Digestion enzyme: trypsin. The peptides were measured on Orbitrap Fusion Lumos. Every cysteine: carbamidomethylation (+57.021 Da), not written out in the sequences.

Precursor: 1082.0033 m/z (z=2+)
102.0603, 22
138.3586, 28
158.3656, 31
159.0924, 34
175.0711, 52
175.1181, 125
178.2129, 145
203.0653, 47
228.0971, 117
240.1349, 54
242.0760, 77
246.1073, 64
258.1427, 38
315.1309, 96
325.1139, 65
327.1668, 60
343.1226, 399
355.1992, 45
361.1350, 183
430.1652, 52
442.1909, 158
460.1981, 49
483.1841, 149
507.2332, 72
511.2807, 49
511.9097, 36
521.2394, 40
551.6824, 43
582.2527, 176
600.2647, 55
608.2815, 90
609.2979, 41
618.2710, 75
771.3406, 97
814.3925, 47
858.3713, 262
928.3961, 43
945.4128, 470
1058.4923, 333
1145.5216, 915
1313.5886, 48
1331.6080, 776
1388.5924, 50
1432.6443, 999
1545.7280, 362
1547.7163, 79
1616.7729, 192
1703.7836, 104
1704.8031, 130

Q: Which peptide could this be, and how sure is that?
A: DSGTVSALTWSLSSYTCATR (secure, 99%)

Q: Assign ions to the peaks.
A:
175.1181 y1
507.2332 y4
608.2815 y5
771.3406 y6
858.3713 y7
945.4128 y8
1058.4923 y9
1145.5216 y10
1331.6080 y11
1432.6443 y12
1545.7280 y13
1616.7729 y14
1703.7836 y15
203.0653 b2
361.1350 b4
460.1981 b5
618.2710 b7
1313.5886 y11-H2O
242.0760 b3-H2O
343.1226 b4-H2O
442.1909 b5-H2O
600.2647 b7-H2O
814.3925 b9-H2O
175.0711 a2
228.0971 int. SGT-H2O
240.1349 int. GTV-H2O
246.1073 int. SGT
258.1427 int. GTV
159.0924 Imm-W

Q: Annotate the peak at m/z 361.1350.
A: The identity of the m/z 361.1350 peak is b4: the first 4 residues (DSGT), charge 1+.